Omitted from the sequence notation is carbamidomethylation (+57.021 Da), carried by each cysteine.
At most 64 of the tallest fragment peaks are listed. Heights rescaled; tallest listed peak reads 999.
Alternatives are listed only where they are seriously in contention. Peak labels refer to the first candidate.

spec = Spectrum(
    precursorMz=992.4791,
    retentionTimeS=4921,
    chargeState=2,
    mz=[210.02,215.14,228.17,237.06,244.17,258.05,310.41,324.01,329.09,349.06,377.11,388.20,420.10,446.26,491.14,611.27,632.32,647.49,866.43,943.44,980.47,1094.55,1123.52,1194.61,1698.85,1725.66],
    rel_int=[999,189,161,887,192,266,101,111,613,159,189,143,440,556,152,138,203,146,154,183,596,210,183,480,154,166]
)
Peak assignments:
* 228.17 = b2
* 377.11 = internal CDT
* 388.20 = b3
* 446.26 = y4
* 632.32 = y6
* 866.43 = y8
* 980.47 = y9
* 1194.61 = y11
Proposed peptide: VKCDTWTINSFADGEIK (fairly confident, 90%)
Modified residues: only the fixed ones
Explained intensity: 32%
Bond coverage: 7 of 16
From protein: Serotransferrin (LOC106599563, A0A1S3R1U4)
Location: 351-367
Organism: Salmo salar
Precursor neutral mass: 1982.944 Da
Order not shown by the fragments: V1-K2, D4-W6, T7-I8, S10-F11, A12-D13, G14-K17

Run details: The sample comes from Salmo salar. Conditions of this sample: material: blood plasma. Proteolytic enzyme: trypsin. The data come from Q Exactive.